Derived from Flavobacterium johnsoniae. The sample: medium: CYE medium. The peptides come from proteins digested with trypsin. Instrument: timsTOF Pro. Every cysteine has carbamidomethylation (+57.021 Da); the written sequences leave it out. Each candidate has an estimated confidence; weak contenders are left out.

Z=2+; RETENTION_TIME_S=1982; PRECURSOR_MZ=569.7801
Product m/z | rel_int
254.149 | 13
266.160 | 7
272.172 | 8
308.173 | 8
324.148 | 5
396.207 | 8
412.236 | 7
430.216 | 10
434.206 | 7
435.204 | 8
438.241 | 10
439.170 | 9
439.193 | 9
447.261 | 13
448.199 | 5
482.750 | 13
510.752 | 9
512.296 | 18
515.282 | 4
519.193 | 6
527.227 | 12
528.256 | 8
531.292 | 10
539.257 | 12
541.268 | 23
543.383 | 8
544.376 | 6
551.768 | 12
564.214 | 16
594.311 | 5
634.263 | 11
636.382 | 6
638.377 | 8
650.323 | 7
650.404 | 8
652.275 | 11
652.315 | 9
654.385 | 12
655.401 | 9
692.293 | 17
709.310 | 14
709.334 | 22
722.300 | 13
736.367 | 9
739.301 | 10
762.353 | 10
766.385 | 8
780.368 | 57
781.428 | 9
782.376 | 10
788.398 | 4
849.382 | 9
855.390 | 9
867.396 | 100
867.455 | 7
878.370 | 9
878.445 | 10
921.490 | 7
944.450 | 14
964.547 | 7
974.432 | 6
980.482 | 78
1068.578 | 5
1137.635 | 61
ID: GTLSADYFHK
Est. probability: 99%
Elemental formula: C52H75N13O16
Error: +0.2 ppm
Matched intensity: 42%
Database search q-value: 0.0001
Residues the ladder does not order: Y7-F8, H9-K10
Annotation: 254.149 [b3-H2O]; 266.160 [y2-H2O]; 434.206 [y7++]; 448.199 [internal-YFH]; 541.268 [y9++]; 594.311 [y4]; 692.293 [y5-NH3]; 709.334 [y5]; 762.353 [y6-H2O]; 780.368 [y6]; 849.382 [y7-H2O]; 855.390 [b8]; 867.396 [y7]; 974.432 [b9-H2O]; 980.482 [y8]